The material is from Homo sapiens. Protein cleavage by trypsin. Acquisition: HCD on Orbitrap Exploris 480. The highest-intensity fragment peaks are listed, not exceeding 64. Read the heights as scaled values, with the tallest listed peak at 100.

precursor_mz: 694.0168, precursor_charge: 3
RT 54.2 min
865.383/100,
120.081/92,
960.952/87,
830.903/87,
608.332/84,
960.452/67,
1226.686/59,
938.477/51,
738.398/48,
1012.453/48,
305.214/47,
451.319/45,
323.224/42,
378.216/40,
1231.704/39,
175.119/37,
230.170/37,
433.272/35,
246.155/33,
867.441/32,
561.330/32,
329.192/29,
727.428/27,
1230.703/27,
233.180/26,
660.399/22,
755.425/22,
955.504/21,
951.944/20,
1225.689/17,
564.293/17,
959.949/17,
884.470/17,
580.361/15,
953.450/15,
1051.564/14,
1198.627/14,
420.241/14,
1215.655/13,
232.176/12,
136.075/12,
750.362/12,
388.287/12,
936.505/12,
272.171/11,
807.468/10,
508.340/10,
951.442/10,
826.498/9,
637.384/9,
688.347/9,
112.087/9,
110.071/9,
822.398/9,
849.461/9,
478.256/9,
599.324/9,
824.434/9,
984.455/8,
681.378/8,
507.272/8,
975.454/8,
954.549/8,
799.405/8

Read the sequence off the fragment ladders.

Precursor at m/z 694.0168 and 3+, hence neutral mass 2079.029 Da.

y ladder, read from the C-terminal end, beginning with water plus a proton (19.018):
y1 175.119: +156.101 = R
y2 272.171: +97.052 = P
y3 329.192: +57.021 = G
y? 755.425: +426.233 = a gap (residues unknown)
y? 884.470: +129.045 = E
y? 955.504: +71.034 = A
y? 1215.655: +260.151 = a mass that would fit F + L/I
What is left from the last y ion to MH+: 864.38 = a gap (residues unknown)

The b series is read from the N-terminus and starts from a proton (1.007):
b1 420.241: +419.234 = D with the terminal +304.21
b2 507.272: +87.031 = S
b3 564.293: +57.021 = G
b? 750.362: +186.069 = a mass that would fit W, or A + D, or E + G
b? 865.383: +115.021 = D
b? 1012.453: +147.070 = F

Joining the ladders at b 1012.453 and y 955.504: 113.09 = L/I

Sequence with mass gaps: [TMTpro]-DSG(186.069 Da)DFLAE(426.233 Da)GPR. Leu and Ile weigh the same, so both are written L.

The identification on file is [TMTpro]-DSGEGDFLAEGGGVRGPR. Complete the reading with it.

- EG: calculated 186.064, observed 186.069
- GGGVR: calculated 426.234, observed 426.233
Total: 2079.031 Da calculated, 2079.029 Da from the precursor.

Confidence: high, 99%
Assigned peaks: 175.119 is y1 +R, 272.171 is y2 +P, 329.192 is y3 +G, 755.425 is y8, 378.216 is y8++, 884.470 is y9 +E, 955.504 is y10 +A, 478.256 is y10++, 1215.655 is y12 +FL, 608.332 is y12++, 830.903 is y17++, 420.241 is b1 +[TMTpro]-D, 507.272 is b2 +S, 564.293 is b3 +G, 750.362 is b5 +EG, 865.383 is b6 +D, 1012.453 is b7 +F, 681.378 is y7-NH3, 738.398 is y8-NH3, 867.441 is y9-NH3, 938.477 is y10-NH3, 1051.564 is y11-NH3, 1198.627 is y12-NH3, 599.324 is y12-H2O++, 984.455 is a7, 112.087 is imm(R-NH3), 120.081 is imm(F), 305.214 is tag ion